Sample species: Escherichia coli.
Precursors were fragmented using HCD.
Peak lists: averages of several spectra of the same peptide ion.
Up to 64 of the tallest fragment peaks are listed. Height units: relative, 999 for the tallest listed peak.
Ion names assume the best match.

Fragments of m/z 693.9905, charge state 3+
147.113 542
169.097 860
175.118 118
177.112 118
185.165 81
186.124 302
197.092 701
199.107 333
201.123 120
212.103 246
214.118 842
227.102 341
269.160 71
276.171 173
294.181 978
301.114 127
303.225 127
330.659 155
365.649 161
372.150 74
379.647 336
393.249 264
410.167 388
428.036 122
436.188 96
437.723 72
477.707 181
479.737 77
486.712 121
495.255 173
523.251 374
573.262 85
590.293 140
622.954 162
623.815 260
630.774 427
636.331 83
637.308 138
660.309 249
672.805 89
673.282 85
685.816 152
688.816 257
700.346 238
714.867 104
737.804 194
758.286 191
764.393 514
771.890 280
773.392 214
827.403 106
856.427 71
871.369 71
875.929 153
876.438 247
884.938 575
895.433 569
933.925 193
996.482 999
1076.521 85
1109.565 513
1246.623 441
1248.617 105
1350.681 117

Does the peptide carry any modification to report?
Modified: yes (phosphorylation on S6).

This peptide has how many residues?
18 residues.

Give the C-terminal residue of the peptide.
Lysine, i.e. K.

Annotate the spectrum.
147.113 is y(1), 294.181 is y(2), 393.249 is y(3), 636.331 is y(5), 764.393 is y(7), 895.433 is y(8), 996.482 is y(9), 1109.565 is y(10), 1246.623 is y(11), 623.815 is y(11)(2+), 933.925 is y(16)(2+), 622.954 is y(16)(3+), 214.118 is b(2), 276.171 is y(2)-18, 714.867 is y(13)-98(2+), 771.890 is y(14)-98(2+), 884.938 is y(16)-98(2+), 197.092 is b(2)-17, 186.124 is a(2), 199.107 is PE-28 internal, 212.103 is NP internal, 227.102 is PE internal, 301.114 is GNE internal, 372.150 is AGNE internal, 758.286 is PENS(ph)IH internal

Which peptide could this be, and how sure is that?
#1 VNPENS(ph)IHLTMAGNEVFK 0.99